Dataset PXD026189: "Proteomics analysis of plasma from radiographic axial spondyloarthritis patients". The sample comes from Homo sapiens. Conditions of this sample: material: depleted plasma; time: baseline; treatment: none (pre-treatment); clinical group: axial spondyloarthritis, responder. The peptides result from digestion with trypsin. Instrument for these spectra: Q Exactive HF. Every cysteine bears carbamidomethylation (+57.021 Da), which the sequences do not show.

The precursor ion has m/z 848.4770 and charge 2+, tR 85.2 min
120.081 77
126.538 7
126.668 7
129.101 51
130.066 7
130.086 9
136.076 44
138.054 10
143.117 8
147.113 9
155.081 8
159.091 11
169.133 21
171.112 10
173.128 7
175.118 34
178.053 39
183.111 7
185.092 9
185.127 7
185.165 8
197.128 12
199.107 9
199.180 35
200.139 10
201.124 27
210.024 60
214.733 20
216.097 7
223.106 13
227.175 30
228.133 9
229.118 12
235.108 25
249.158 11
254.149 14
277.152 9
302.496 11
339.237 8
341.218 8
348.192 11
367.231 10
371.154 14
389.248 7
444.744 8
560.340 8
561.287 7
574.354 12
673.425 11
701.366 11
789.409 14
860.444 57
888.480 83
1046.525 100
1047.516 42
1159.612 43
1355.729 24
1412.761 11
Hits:
* GILGPVIWAEVGDTIR - 99%
Modifications: none
Monoisotopic mass: 1694.9356 Da
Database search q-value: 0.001
Protein match: Ceruloplasmin (CP, P00450)
Protein positions: 447-462
Species: Homo sapiens
Peptide ends: one end was not made by the enzyme
Peaks accounted for: 143.117 a2, 159.091 immonium W, 171.112 b2, 175.118 y1, 254.149 internal GPV, 341.218 b4, 367.231 internal LGPV, 389.248 y3, 789.409 y7, 860.444 y8, 1046.525 y9, 1159.612 y10, 1355.729 y12, 1412.761 y13